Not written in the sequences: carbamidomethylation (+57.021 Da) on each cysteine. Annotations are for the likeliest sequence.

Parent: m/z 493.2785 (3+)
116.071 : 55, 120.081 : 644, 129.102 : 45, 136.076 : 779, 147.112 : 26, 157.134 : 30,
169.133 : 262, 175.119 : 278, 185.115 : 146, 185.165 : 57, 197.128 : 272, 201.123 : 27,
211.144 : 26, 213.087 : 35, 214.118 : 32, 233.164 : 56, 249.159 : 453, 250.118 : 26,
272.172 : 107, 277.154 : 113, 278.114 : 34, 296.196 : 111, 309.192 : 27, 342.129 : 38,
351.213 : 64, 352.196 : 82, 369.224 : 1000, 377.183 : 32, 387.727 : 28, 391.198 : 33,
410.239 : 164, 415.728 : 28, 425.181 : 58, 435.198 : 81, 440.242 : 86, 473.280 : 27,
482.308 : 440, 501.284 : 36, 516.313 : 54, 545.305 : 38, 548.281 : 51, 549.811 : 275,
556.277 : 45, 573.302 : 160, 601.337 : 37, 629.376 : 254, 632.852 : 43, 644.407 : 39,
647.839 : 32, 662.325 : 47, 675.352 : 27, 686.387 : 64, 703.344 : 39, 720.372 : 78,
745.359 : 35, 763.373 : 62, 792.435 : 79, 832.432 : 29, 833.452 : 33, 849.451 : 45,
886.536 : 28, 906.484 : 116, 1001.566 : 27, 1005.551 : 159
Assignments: 120.08 = immonium F, 136.08 = immonium Y, 169.13 = internal PV-CO, 175.12 = y1, 185.12 = y3^2, 197.13 = internal PV, 211.14 = internal IP, 214.12 = internal VN, 249.16 = a2, 250.12 = internal NY-CO, 272.17 = y2, 277.15 = b2, 278.11 = internal NY, 296.20 = internal PVV, 351.21 = y3-H2O, 352.20 = y3-NH3, 369.22 = y3, 377.18 = internal VNY, 410.24 = internal PVVN, 425.18 = internal NYF, 473.28 = b4, 482.31 = y4, 573.30 = internal PVVNY, 601.34 = y10^2, 629.38 = y5, 686.39 = b6, 720.37 = internal PVVNYF, 792.44 = y6, 849.45 = b7, 906.48 = y7, 1005.55 = y8
Best match: LYPVVNYFIPPR, probability 0.99
Theoretical neutral mass: 1476.8129 Da
Precursor error: +0.5 ppm
Explained intensity: 79%
Bonds covered: 9 of 11
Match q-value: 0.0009
Measured neutral mass: 1476.814 Da

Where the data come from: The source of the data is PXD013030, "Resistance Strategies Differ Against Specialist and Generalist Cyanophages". The sample: organism: Synechococcus; treatment: cyanophage infection. The enzyme used for digestion was trypsin. Fragmentation by HCD; spectra measured on Q Exactive.